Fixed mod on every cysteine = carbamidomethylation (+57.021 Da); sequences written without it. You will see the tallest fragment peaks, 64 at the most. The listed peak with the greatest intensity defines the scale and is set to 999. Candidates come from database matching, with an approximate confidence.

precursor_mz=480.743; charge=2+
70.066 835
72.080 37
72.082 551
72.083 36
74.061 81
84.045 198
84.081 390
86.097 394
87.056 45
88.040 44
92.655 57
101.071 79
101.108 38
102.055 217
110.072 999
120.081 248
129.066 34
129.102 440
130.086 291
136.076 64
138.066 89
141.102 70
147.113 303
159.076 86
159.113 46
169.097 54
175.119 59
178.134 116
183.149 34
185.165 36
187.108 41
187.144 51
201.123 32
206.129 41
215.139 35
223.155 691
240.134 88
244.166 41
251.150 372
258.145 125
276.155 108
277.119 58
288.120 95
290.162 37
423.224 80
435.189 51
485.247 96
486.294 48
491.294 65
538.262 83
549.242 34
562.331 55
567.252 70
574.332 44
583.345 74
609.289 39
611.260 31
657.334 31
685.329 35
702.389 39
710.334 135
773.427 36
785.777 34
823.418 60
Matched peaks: 147.113 y1 +K | 276.155 y2 +E | 423.224 y3 +F | 609.289 y5 +GE | 710.334 y6 +T | 823.418 y7 +I | 251.150 b2 +HI | 538.262 b5 +TGE | 685.329 b6 +F | 129.102 y1-H2O | 130.086 y1-NH3 | 258.145 y2-H2O | 223.155 a2 | 657.334 a6 | 159.076 int(TG) | 187.144 int(IT-CO) | 215.139 int(IT) | 277.119 int(EF) | 288.120 int(TGE) | 435.189 int(TGEF) | 74.061 imm. T | 84.045 imm. E-H2O | 84.081 imm. K-NH3 | 86.097 imm. L/I | 101.108 imm. K | 102.055 imm. E | 110.072 imm. H | 120.081 imm. F
Proposed sequence: HITGEFEK, high, 99%
Formula: C43H65N11O14
Explained intensity: 64%
Cleavages seen: 6 of 7
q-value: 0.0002
Precursor neutral mass: 959.471 Da
Order taken from the database: G4-E5

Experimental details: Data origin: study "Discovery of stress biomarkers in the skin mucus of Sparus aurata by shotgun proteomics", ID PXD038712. The sample analysed here came from Sparus aurata. Sample details: material: skin mucus; treatment: hypoxia. Digestion enzyme: trypsin. Instrument: Q Exactive.